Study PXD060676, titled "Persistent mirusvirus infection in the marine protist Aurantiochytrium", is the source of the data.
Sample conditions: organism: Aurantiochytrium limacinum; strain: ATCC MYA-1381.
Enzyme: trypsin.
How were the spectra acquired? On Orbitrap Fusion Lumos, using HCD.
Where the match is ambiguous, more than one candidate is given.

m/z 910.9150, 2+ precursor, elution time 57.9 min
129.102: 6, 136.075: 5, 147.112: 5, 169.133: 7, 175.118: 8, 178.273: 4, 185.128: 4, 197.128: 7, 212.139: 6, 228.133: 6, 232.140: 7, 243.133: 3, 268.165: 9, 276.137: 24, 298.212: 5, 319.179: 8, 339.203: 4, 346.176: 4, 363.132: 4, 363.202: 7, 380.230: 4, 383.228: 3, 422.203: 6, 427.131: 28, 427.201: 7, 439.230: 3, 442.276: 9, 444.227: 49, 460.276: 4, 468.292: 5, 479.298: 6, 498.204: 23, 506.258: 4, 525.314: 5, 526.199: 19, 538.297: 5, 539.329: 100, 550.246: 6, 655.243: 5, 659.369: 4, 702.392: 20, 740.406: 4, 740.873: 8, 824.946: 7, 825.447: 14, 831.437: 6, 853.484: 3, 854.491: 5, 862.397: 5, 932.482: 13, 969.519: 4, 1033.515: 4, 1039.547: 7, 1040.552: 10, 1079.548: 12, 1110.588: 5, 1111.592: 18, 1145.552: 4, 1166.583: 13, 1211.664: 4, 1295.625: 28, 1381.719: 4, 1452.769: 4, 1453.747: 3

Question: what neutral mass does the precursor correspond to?
In daltons, 1819.815, from (m/z − 1.00728) × 2.

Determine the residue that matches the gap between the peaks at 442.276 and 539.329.
Taking the difference yields 97.053, in agreement with proline (P), residue mass 97.053.

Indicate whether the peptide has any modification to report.
Yes. Modification entry: oxidation on M2 and trioxidation on C3.

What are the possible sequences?
KM(+15.99)C(+47.98)VESFTEYPPLGR
Reliability: 0.90

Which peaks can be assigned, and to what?
ion	m/z
y1	175.118
y2	232.140
y4	442.276
y5	539.329
y6	702.392
y7	831.437
y8	932.482
y9	1079.548
y10	1166.583
y11	1295.625
b2	276.137
b3	427.131
b4	526.199
b5	655.243
b2-CH4SO	212.139
b3-CH4SO	363.132
a4	498.204
internal PLG	268.165
Y immonium	136.075

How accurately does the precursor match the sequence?
Calculated m/z: 910.9133; error: +1.9 ppm.

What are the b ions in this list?
b2, b3, b4 and b5.